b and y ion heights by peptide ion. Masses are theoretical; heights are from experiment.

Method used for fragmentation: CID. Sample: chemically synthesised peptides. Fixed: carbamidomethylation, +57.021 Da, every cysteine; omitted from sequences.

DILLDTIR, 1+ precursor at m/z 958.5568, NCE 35
342.202/5 "b3", 389.251/29 "y3",
455.286/3 "b4", 504.278/3 "y4",
617.362/2 "y5", 671.361/5 "b6",
730.446/4 "y6", 784.445/1 "b7",
843.530/100 "y7"

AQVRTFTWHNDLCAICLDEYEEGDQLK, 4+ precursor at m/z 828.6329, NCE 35
260.197/3 "y2", 345.177/1 "y6++",
388.255/3 "y3", 490.581/1 "b12+++",
491.230/6 "y8++", 503.282/12 "y4",
543.925/1 "b13+++", 555.751/2 "y9++",
560.304/32 "y5", 567.604/5 "b14+++",
605.298/8 "b15+++", 613.265/3 "y10++",
621.312/2 "b10++", 658.642/8 "b16+++",
669.807/3 "y11++", 678.826/3 "b11++",
689.346/29 "y6", 696.336/6 "b17+++",
734.679/11 "b18+++", 735.368/6 "b12++",
749.822/8 "y12++", 777.693/18 "b19+++",
804.436/2 "b7", 806.364/4 "y13++",
815.383/11 "b13++", 818.389/27 "y7",
850.902/28 "b14++", 875.062/25 "b21+++",
907.444/100 "b15++", 918.076/15 "b22+++",
919.404/23 "y22+++", 937.083/20 "b23+++",
975.425/16 "b24+++", 981.452/23 "y8",
987.459/33 "b16++", 1018.112/34 "b25+++",
1038.143/1 "y25+++", 1044.001/31 "b17++",
1055.806/15 "b26+++", 1092.975/3 "y18++",
1101.515/14 "b18++", 1110.495/10 "y9",
1161.504/2 "y19++", 1166.036/47 "b19++",
1225.522/9 "y10", 1247.568/8 "b20++",
1338.606/3 "y11", 1498.637/2 "y12",
1526.664/2 "b25++"

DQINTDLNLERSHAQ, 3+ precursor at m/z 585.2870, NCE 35
244.093/22 "b2", 357.177/7 "b3",
420.720/1 "y7++", 471.220/2 "b4",
477.741/3 "y8++", 534.283/9 "y9++",
572.267/2 "b5", 591.797/2 "y10++",
642.321/19 "y11++", 687.294/1 "b6",
699.342/100 "y12++", 700.344/14 "b12++",
727.348/2 "y6", 755.884/78 "y13++",
804.392/6 "b14++"

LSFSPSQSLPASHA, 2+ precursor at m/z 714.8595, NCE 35
227.114/2 "y2", 314.146/3 "y3",
348.192/1 "b3", 385.183/3 "y4",
435.224/14 "b4", 482.236/80 "y5",
497.751/35 "y10++", 532.277/5 "b5",
541.267/14 "y11++", 595.320/13 "y6",
614.801/37 "y12++", 619.309/2 "b6",
658.318/7 "y13++", 670.336/3 "b13++",
682.352/23 "y7", 747.367/6 "b7",
810.410/5 "y8", 834.399/4 "b8",
897.442/8 "y9", 947.483/20 "b9",
994.495/100 "y10", 1081.527/26 "y11",
1115.573/2 "b11", 1202.605/2 "b12",
1228.596/5 "y12"

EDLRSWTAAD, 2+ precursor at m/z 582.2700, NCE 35
205.082/11 "y2", 245.077/3 "b2",
276.119/6 "y3", 377.167/9 "y4",
480.233/14 "b8++", 514.262/6 "b4",
515.751/100 "b9++", 563.246/9 "y5",
650.278/6 "y6", 787.373/11 "b6",
806.379/3 "y7", 888.421/17 "b7",
959.458/29 "b8", 1030.495/3 "b9"

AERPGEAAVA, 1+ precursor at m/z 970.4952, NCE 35
357.188/34 "b3", 454.241/4 "b4",
511.262/9 "b5", 614.314/29 "y7",
640.305/83 "b6", 711.342/18 "b7",
770.416/100 "y8", 782.379/25 "b8",
881.448/64 "b9", 899.458/94 "y9"

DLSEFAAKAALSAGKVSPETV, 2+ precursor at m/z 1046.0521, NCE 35
316.150/1 "b3", 348.177/2 "y3",
445.193/40 "b4", 487.761/4 "y10++",
502.756/3 "b10++", 532.261/38 "y5",
544.303/4 "y11++", 559.298/3 "b11++",
579.822/2 "y12++", 592.261/6 "b5",
602.814/4 "b12++", 615.340/2 "y13++",
631.330/6 "y6", 638.333/2 "b13++",
663.298/17 "b6", 666.843/8 "b14++",
679.388/4 "y14++", 714.906/10 "y15++",
730.891/3 "b15++", 734.336/31 "b7",
750.425/7 "y16++", 759.425/17 "y7",
780.425/18 "b16++", 816.446/57 "y8",
823.959/33 "y17++", 862.430/12 "b8",
872.467/13 "b18++", 887.483/49 "y9",
888.481/15 "y18++", 931.997/28 "y19++",
933.468/53 "b9", 936.989/51 "b19++",
974.515/100 "y10", 987.513/96 "b20++",
988.539/91 "y20++", 1004.505/49 "b10",
1087.599/48 "y11", 1117.589/50 "b11",
1158.636/54 "y12", 1204.621/27 "b12",
1229.674/83 "y13", 1275.658/25 "b13",
1332.679/14 "b14", 1357.769/34 "y14",
1428.806/27 "y15", 1460.774/27 "b15",
1499.843/18 "y16", 1559.843/50 "b16",
1646.911/86 "y17"